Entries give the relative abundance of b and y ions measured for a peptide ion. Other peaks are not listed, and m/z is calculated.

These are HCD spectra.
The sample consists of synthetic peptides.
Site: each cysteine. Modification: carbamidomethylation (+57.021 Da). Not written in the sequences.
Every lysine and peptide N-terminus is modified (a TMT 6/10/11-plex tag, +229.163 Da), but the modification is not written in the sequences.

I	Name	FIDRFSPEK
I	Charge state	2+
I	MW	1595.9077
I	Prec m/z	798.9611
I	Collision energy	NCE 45
      mass  abundance        ion
   376.276         49         y1
   377.239        100         b1
   381.229          2       b4++
   490.323         36         b2
   496.790         14       y6++
   505.318          6         y2
   602.371         42         y3
   605.350         99         b3
   689.403         20         y4
   761.451         18         b4
   836.472         19         y5
   908.519          4         b5
   992.573         10         y6
  1221.646         10         b8
END

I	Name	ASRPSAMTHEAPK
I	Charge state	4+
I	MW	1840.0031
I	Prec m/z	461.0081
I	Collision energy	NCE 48
      mass  abundance        ion
   237.168         19       y2++
   272.674         10       b3++
   301.207         10         b1
   321.200          2       b4++
   364.716         11       b5++
   376.276        100         y1
   388.239          9         b2
   390.208          2      b9+++
   400.235         30       b6++
   465.755         36       b7++
   473.328         99         y2
   485.264          2     y11+++
   516.279         34       b8++
   544.366         13         y3
   584.808          4       b9++
   673.408          3         y4
   728.425          2         b5
   799.462          6         b6
   930.503          5         b7
  1031.551          3         b8
END

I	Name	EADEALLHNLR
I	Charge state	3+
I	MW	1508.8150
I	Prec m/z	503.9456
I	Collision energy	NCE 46
      mass  abundance        ion
   175.119         38         y1
   270.156         18       y4++
   288.203          9         y2
   359.213         19         b1
   402.246         28         y3
   430.250         12         b2
   539.305         34         y4
   545.277        100         b3
   652.389         18         y5
   674.319         72         b4
   745.357         32         b5
   765.473          4         y6
   836.510          3         y7
   858.441          5         b6
END

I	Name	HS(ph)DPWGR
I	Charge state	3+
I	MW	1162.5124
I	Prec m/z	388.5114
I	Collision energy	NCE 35
      mass  abundance        ion
   175.119         25         y1
   184.118         32       b1++
   232.140         53         y2
   258.140         42       y4++
   267.617          5       b2++
   325.131         12       b3++
   367.229         27         b1
   418.220         77         y3
   515.273        100         y4
   649.254          3         b3
END